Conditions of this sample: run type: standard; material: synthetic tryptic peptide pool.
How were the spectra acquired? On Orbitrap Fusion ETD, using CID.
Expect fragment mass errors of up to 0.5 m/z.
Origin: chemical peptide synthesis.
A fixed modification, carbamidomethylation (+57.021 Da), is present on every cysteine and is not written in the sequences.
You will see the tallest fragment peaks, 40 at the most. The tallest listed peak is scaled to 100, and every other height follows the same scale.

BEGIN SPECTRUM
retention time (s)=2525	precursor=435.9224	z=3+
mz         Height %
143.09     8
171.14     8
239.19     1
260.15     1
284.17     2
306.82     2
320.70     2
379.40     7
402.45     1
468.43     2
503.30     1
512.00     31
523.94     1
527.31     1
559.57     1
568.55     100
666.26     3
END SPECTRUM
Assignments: y2 (260.15) | y4 (503.30) | y5 (666.26) | y8++ (512.00) | y9++ (568.55) | y9+++ (379.40) | b2 (171.14) | b3 (284.17) | b5 (527.31) | a2 (143.09)
Putative IDs:
* GLISRIYNELK, 0.99
Modifications: none | Molecular formula: C59H100N16O17 | Theoretical neutral mass: 1304.7452 Da | Matched intensity: 94% | Bonds covered: 6 of 10 | Residues whose order the peaks leave open: G1-L2, S4-R5, N8-E9, L10-K11